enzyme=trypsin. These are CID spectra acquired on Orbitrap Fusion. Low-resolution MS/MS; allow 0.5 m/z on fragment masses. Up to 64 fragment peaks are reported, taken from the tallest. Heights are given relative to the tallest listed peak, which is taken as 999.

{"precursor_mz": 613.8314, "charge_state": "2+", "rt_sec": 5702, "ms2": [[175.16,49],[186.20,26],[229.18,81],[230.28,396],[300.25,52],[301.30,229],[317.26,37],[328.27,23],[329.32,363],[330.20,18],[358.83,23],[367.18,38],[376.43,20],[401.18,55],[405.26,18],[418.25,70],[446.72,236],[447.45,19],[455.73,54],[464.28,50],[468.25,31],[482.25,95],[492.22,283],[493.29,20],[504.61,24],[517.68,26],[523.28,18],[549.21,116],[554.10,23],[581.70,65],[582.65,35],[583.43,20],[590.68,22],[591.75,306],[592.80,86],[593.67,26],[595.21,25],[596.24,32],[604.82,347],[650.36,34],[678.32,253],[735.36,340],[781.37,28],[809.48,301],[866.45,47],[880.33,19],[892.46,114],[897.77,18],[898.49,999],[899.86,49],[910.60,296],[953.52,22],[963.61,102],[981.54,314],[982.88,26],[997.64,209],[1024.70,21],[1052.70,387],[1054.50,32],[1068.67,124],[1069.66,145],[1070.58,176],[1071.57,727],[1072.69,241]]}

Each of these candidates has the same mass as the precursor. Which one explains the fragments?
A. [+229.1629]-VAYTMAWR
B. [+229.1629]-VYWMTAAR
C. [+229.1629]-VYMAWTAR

B: [+229.1629]-VYWMTAAR. Matched fragment ions of the b and y series: 5 for A, 13 for B and 8 for C.

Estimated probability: 0.99
Peak labels: 175.16 (y1), 229.18 (y2-NH3), 300.25 (y3-NH3), 301.30 (a1), 317.26 (y3), 329.32 (b1), 401.18 (y4-NH3), 418.25 (y4), 464.28 (a2), 492.22 (b2), 493.29 (b2 iso1), 549.21 (y5), 604.82 (precursor-H2O^2+), 650.36 (a3), 678.32 (b3), 735.36 (y6), 781.37 (a4), 809.48 (b4), 892.46 (b5-H2O), 898.49 (y7), 910.60 (b5), 953.52 (a6), 963.61 (b6-H2O), 981.54 (b6), 1052.70 (b7)